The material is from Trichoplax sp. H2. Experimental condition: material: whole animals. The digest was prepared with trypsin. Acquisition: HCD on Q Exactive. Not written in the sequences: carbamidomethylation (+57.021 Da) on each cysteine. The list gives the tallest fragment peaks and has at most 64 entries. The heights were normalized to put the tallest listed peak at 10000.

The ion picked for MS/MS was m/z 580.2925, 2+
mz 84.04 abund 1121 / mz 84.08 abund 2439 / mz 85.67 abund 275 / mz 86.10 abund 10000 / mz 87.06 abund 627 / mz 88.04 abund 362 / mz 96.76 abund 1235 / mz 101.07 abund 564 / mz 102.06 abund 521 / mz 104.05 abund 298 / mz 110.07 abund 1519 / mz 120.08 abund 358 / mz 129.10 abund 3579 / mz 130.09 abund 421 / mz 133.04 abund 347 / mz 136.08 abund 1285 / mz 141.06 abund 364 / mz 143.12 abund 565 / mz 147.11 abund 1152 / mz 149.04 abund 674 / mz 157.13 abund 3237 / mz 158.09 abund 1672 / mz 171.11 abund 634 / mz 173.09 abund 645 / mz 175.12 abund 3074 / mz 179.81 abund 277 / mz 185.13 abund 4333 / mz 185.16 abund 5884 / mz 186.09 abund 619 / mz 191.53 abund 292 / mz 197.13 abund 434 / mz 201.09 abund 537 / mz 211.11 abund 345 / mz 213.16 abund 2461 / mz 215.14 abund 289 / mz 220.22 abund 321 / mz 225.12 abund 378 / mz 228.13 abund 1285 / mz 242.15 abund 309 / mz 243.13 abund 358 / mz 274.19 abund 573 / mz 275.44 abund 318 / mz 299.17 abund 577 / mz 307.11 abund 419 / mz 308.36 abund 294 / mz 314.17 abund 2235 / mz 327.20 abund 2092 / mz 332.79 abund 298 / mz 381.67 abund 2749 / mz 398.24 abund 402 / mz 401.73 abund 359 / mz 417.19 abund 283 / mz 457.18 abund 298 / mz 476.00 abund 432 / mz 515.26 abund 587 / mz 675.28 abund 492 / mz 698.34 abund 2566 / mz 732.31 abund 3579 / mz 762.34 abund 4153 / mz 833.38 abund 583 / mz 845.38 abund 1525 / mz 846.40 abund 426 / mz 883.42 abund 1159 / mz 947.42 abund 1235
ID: VLNAPDM[Oxidation]EVR
Confidence: confident
Elemental formula: C48H82N14O17S | Protein: Coatomer subunit beta (TRIADDRAFT_22765, B3RRM9) | Protein positions: 329-338 | Neutral mass: 1158.570 Da | Order not fixed by the main ion series: V1-L2, P5-E8
Fragment annotation: 84.04: E-H2O immonium | 86.10: L/I immonium | 87.06: N immonium | 88.04: D immonium | 102.06: E immonium | 104.05: M immonium | 158.09: y1-NH3 | 175.12: y1 | 185.16: a2 | 186.09: int. NA | 213.16: b2 | 228.13: int. LN | 274.19: y2 | 299.17: int. LNA | 327.20: b3 | 381.67: y6++ | 398.24: b4 | 417.19: y7++ | 698.34: y6-CH4SO | 762.34: y6 | 833.38: y7 | 883.42: y8-CH4SO | 947.42: y8